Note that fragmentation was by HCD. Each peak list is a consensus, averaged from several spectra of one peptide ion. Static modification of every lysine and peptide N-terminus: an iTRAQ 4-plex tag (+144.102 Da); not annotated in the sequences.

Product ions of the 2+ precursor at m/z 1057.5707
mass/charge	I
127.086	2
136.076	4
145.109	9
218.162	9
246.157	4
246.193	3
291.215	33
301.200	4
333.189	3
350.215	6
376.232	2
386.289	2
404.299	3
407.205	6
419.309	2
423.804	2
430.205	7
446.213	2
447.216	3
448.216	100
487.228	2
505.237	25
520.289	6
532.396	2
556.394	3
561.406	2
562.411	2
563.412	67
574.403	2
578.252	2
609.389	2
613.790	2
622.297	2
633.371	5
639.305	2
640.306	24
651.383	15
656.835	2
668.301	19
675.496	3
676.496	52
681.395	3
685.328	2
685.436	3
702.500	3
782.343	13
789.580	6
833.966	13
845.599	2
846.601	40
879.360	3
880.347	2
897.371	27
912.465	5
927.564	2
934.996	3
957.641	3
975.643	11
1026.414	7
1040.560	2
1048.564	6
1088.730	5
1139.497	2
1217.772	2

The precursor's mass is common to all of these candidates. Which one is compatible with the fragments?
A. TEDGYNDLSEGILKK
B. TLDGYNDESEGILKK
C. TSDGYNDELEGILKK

Candidate C.

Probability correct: 99%
Peak labels: 136.08 = Y immonium, 145.11 = tag ion, 218.16 = a1, 246.16 = b1, 291.22 = y1, 333.19 = b2, 386.29 = internal LK, 430.21 = b3-H2O, 448.22 = b3, 487.23 = b4-H2O, 505.24 = b4, 556.39 = internal GILK, 563.41 = y2, 609.39 = y8(2+), 640.31 = a5, 668.30 = b5, 676.50 = y3, 782.34 = b6, 789.58 = y4, 833.97 = y12(2+), 846.60 = y5, 879.36 = b7-H2O, 880.35 = b7-NH3, 897.37 = b7, 912.47 = b14(2+), 935.00 = y14(2+), 957.64 = y6-H2O, 975.64 = y6, 1026.41 = b8, 1048.56 = parent-H2O(2+), 1088.73 = y7, 1139.50 = b9, 1217.77 = y8